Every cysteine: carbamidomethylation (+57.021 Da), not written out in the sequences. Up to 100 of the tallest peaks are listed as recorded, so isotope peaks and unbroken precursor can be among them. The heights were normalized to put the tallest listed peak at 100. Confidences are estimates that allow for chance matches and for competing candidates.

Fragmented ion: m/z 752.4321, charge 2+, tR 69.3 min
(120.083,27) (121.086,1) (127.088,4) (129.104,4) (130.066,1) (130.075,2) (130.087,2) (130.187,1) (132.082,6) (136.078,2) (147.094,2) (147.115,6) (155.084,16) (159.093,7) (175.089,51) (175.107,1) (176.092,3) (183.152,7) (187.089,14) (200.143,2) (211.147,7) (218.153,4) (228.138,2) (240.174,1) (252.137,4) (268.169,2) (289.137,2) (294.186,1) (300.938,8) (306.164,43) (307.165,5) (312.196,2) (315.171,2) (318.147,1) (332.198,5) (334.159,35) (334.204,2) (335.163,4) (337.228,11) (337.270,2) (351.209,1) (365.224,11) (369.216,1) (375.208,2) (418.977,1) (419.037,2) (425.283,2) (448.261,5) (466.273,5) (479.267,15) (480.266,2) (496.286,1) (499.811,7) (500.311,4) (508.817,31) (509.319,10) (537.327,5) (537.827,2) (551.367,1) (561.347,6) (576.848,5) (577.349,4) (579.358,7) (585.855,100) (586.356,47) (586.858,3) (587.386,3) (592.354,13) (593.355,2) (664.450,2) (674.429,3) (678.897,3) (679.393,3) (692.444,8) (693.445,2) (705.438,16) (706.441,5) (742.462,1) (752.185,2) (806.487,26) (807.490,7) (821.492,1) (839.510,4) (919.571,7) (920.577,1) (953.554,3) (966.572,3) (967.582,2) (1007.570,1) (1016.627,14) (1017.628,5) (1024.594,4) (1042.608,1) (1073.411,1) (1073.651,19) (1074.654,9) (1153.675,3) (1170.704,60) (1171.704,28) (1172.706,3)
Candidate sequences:
1) FWPGPLTLIFNAK	0.99
PTMs: none | Chemical formula: C76H110N16O16 | Calculated monoisotopic mass: 1502.8286 Da | Intensity explained: 80% | Bonds covered: 12 of 12 | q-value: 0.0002 | Measured neutral mass: 1502.850 Da | Residues whose order the peaks leave open: none
Annotation: 120.083 imm. F; 121.086 imm. F M+1; 127.088 int. PG-CO; 129.104 y1-H2O+; 130.087 y1-NH3+; 147.115 y1+; 155.084 int. PG; 159.093 imm. W; 183.152 int. PL-CO; 200.143 y2-H2O+; 211.147 int. PL; 218.153 y2+; 252.137 int. PGP; 268.169 int. GPL; 294.186 int. PLT-H2O; 306.164 a2+; 307.165 a2+ M+1; 312.196 int. PLT; 315.171 y3-NH3+; 332.198 y3+; 334.159 b2+; 335.163 b2+ M+1; 365.224 int. PGPL; 369.216 int. GPLT; 375.208 int. IFN; 425.283 int. PLTL; 466.273 int. PGPLT; 479.267 y4+; 499.811 y9-H2O++; 500.311 y9-H2O++ M+1; 508.817 y9++; 509.319 y9++ M+1; 537.327 y10++; 537.827 y10++ M+1; 576.848 y11-H2O++; 577.349 y11-H2O++ M+1; 579.358 int. PGPLTL; 585.855 y11++; 586.356 y11++ M+1; 586.858 y11++ M+2; 592.354 y5+; 593.355 y5+ M+1; 678.897 y12++; 679.393 y12++ M+1; 705.438 y6+; 706.441 y6+ M+1; 806.487 y7+; 807.490 y7+ M+1; 919.571 y8+; 920.577 y8+ M+1; 1016.627 y9+; 1017.628 y9+ M+1; 1073.651 y10+; 1074.654 y10+ M+1; 1153.675 y11-NH3+; 1170.704 y11+; 1171.704 y11+ M+1; 1172.706 y11+ M+2

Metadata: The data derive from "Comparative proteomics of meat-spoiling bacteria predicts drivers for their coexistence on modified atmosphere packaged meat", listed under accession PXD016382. Protease used: trypsin. The fragmentation method was HCD, and the measurements were made on Q Exactive HF-X.